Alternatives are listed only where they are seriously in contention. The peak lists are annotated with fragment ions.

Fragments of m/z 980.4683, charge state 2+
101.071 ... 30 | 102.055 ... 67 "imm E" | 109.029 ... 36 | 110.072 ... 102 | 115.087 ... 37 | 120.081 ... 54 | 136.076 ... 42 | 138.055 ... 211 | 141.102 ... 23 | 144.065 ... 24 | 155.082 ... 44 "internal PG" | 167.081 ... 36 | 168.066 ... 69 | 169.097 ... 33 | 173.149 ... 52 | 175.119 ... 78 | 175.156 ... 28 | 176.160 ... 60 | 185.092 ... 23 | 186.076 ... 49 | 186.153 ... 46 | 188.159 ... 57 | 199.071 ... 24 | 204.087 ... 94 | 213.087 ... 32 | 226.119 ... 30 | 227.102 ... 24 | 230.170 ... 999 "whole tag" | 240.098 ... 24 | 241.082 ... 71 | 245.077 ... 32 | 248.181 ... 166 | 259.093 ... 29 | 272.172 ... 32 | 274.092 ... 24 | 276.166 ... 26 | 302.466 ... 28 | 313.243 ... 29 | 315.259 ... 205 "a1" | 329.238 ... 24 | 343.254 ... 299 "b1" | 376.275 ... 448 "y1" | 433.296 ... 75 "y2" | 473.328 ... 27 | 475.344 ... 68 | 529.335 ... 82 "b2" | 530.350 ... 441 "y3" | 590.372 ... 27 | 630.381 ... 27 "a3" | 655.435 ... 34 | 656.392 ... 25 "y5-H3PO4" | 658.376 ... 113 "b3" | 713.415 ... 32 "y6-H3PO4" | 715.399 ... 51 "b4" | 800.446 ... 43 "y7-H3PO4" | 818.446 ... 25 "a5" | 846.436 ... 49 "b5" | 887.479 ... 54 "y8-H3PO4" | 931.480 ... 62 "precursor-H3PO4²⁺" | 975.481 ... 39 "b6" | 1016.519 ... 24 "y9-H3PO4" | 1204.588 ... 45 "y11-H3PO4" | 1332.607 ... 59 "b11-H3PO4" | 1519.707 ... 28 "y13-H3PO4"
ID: (+229.16)-IWEGMESSGGS(+79.97)PGK(+229.16) (confidence 95%)
Mods: a TMT 6/10/11-plex tag on the N-terminus, phosphorylation on S11 and a TMT 6/10/11-plex tag on K14
Formula: C76[13C]8H133N18[15N]2O29PS
Calculated monoisotopic mass: 1958.9215 Da
Share of listed intensity explained: 63%
Bonds covered: 9 of 13
Organism: Homo sapiens
Order taken from the database: S7-S11

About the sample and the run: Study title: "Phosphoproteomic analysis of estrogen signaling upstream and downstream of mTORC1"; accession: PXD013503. Sample species: Homo sapiens. Sample conditions: strain: MCF-7; material: cells; mixed conditions: estrogen; estrogen plus rapamycin. Acquired on Q Exactive.